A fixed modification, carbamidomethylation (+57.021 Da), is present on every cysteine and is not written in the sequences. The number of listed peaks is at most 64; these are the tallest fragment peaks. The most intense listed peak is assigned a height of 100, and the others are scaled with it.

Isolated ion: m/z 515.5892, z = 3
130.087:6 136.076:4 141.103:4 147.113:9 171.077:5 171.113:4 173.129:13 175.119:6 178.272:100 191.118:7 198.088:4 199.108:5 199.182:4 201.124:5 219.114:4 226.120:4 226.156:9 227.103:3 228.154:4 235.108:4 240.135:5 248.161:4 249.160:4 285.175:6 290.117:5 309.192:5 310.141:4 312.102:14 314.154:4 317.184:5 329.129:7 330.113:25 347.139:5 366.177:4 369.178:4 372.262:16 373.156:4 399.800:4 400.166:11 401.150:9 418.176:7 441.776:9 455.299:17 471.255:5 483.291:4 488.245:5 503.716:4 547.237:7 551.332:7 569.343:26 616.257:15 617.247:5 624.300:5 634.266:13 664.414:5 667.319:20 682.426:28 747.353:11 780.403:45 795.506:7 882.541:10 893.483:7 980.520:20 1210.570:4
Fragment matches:
130.087	y(1)-NH3
147.113	y(1)
173.129	internal SI-CO
191.118	internal AF-CO
198.088	b(2)-H2O
201.124	internal SI
219.114	internal AF
226.156	internal PK
228.154	y(4)-H3PO4 2+
235.108	internal FS
285.175	y(5)-H3PO4 2+
290.117	internal SMA
329.129	b(3)-H2O
330.113	b(3)-NH3
347.139	b(3)
372.262	y(3)
400.166	b(4)-H2O
401.150	b(4)-NH3
418.176	b(4)
441.776	y(8)-H3PO4 2+
455.299	y(4)-H3PO4
547.237	b(5)-H2O
569.343	y(5)-H3PO4
634.266	b(6)-H2O
667.319	y(5)
682.426	y(6)-H3PO4
747.353	b(7)-H2O
780.403	y(6)
795.506	y(7)-H3PO4
882.541	y(8)-H3PO4
893.483	y(7)
980.520	y(8)
Top candidate: QSMAFSILNT[+79.9663]PKK
Chance of being right: 99%
Modifications: phosphorylation on T10 | Chemical formula: C65H110N17O22PS | Cleavages seen: 8 of 12 | Stretches of unproven order: Q1-M3, N9-T10, P11-K12

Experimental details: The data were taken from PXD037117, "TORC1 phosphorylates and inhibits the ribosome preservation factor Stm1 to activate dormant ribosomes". The study covers Saccharomyces cerevisiae and Homo sapiens. Sample details: extract: phosphopeptides (Fe(III)-IMAC enrichment). Mass spectrometer: Orbitrap Fusion Lumos.